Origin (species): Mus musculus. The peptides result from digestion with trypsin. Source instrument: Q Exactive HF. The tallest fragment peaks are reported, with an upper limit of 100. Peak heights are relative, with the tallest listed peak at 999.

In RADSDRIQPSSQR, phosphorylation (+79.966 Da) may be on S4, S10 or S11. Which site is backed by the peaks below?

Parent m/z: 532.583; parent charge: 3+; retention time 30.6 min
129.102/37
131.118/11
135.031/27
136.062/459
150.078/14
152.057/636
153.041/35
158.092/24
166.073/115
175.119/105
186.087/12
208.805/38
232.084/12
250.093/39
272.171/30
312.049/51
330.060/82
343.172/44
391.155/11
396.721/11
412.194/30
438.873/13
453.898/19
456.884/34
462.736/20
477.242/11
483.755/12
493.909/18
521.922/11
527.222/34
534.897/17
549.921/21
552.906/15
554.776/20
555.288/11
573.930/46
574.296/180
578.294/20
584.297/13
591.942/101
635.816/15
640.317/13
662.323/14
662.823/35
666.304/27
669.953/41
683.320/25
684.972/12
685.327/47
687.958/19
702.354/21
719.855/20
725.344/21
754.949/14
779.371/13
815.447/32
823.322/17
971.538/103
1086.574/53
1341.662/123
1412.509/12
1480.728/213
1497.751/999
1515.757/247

Position of the modification: S4. Written out: RADS[Phospho]DRIQPSSQR. The signal assigned to y5+ at 574.296, y8+ at 971.538 and y9+ at 1086.574 is compatible with S4 and not with S10. For y5+ at 574.296, y8+ at 971.538 and y9+ at 1086.574, S4 gives a match and placement on S11 gives none.

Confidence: 0.99
What each peak is:
158.092 → y1-NH3+
175.119 → y1+
343.172 → b3+
391.155 → b6++
412.194 → b4-H3PO4+
462.736 → b8-H3PO4++
477.242 → y4+
527.222 → b5-H3PO4+
554.776 → b10-H3PO4++
574.296 → y5+
578.294 → y10-H3PO4++
635.816 → y11-H3PO4++
662.323 → b12-H3PO4++
683.320 → b6-H3PO4+
685.327 → y6-NH3+
702.354 → y6+
815.447 → y7+
971.538 → y8+
1086.574 → y9+
1341.662 → y12-H3PO4+